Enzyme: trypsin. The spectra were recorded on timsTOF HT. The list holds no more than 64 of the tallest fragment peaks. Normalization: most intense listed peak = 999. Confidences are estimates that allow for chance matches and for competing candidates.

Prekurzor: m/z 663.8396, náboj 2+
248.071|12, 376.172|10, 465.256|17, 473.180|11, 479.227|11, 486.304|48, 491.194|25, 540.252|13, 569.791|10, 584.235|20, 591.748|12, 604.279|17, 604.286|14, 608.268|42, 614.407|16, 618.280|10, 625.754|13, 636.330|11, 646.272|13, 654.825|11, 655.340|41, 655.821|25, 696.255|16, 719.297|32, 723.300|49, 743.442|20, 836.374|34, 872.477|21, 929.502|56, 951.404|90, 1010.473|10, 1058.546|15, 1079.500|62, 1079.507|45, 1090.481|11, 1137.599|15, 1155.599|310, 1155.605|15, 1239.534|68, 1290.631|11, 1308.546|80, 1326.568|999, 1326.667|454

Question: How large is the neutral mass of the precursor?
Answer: 1325.665 Da, where the mass equals 2 times (m/z − 1.00728).

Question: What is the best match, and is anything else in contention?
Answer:
1. GNPEGEEKPNKK - very strong

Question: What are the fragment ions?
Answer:
| m/z | ion |
|---|---|
| 486.304 | y4 |
| 743.442 | y6 |
| 872.477 | y7 |
| 929.502 | y8 |
| 465.256 | y8 2+ |
| 1058.546 | y9 |
| 1155.599 | y10 |
| 584.235 | b6 |
| 1137.599 | y10-H2O |
| 569.791 | y10-NH3 2+ |
| 696.255 | b7-NH3 |
| 654.825 | prec-H2O 2+ |
| 1326.667 | prec |

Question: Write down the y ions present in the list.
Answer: y4, y6, y7, y8, y9 and y10.

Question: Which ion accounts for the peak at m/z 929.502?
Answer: It is y8 at m/z 929.502: the last 8 residues (GEEKPNKK), charge 1+.

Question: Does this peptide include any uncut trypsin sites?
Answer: missed=1; after K11.